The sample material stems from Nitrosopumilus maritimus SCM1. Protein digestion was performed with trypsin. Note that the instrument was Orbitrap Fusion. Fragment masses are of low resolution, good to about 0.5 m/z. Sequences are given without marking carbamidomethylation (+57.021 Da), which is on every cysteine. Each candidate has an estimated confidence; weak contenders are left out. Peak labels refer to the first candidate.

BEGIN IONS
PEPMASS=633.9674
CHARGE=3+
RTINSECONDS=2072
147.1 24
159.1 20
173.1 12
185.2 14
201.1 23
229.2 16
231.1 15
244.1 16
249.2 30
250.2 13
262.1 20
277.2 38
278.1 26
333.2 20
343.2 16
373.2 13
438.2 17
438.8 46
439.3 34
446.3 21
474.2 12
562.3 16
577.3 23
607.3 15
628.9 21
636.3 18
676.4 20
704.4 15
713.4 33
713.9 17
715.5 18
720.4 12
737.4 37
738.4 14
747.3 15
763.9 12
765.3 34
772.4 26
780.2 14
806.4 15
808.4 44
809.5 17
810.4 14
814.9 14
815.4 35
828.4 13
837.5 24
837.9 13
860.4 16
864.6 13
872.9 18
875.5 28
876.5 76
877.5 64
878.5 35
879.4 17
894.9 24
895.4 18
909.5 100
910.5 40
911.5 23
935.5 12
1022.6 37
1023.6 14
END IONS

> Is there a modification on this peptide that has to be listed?
Nope.

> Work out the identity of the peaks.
{"y1": 147.1, "y2": 262.1, "y3": 333.2, "y4": 446.3, "y5": 577.3, "y6": 737.4, "y7": 808.4, "y8": 909.5, "y9": 1022.6, "b7": 765.3, "b8-H2O": 860.4, "y6 iso1": 738.4, "y7 iso1": 809.5, "y8 iso1": 910.5, "y9 iso1": 1023.6}

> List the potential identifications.
#1 AGYTEDQILTACMLADK - 0.99

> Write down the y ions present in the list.
y1, y2, y3, y4, y5, y6, y7, y8 and y9.

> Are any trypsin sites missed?
Zero.

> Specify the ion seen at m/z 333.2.
The ion y3 accounts for m/z 333.2: the last 3 residues (ADK), charge 1+.

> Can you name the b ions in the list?
b7.